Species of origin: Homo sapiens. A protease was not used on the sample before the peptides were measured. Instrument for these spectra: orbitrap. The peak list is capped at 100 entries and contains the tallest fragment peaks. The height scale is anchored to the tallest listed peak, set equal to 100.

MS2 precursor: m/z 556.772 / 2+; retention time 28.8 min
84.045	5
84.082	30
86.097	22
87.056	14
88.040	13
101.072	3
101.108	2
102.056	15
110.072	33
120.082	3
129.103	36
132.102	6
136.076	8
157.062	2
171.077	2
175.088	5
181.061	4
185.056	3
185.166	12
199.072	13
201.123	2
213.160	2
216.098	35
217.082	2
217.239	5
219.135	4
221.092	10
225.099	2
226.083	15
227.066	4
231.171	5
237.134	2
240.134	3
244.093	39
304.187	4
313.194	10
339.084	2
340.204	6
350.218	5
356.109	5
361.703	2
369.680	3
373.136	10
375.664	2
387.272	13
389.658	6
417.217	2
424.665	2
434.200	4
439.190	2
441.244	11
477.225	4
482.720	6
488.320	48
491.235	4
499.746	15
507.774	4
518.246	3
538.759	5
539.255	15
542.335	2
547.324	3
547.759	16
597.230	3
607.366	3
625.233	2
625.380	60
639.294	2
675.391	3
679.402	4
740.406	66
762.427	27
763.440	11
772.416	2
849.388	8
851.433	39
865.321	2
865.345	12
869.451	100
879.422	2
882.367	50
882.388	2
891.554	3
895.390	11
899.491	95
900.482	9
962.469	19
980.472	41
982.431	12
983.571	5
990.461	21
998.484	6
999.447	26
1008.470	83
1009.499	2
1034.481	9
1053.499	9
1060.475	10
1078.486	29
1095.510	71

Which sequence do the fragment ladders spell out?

The precursor is at m/z 556.772, its charge is 2+, and its neutral mass is 1111.529 Da.

y series, C-terminal residue first, counted from water plus a proton (19.018):
y1 132.102: +113.084 = L/I
y2 231.171: +99.069 = V
y3 387.272: +156.101 = R
y4 488.320: +101.048 = T
y5 625.380: +137.060 = H
y6 740.406: +115.026 = D
y7 869.451: +129.045 = E
y8 998.484: +129.033 = E
Gap from the last y ion to MH+: 114.05 = N

Start at 1.007 (a proton) and follow the b series from the N-terminus:
b2 244.093: +243.086 = possibly D + Q, or E + N, or G + W
b3 373.136: +129.043 = E
b(n) 882.367: +509.231 = residues not identified by this step
MH+ less water exceeds the last b ion by 212.16, corresponding to possibly L/I + V

The spectrum is assigned to NEEDHTRVI, calculated mass 1111.526 Da. The masses do not tell L from I, so that choice is not read from the ladders.

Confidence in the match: almost certain
Marked peaks:
132.102	y1
231.171	y2
387.272	y3
488.320	y4
625.380	y5
313.194	y5++
740.406	y6
869.451	y7
998.484	y8
499.746	y8++
244.093	b2
373.136	b3
882.367	b7
213.160	y2-H2O
607.366	y5-H2O
304.187	y5-H2O++
361.703	y6-H2O++
851.433	y7-H2O
980.472	y8-H2O
491.235	y8-NH3++
226.083	b2-H2O
227.066	b2-NH3
356.109	b3-NH3
865.345	b7-NH3
87.056	a1
216.098	a2
84.045	immonium E-H2O
86.097	immonium L/I
88.040	immonium D
102.056	immonium E
110.072	immonium H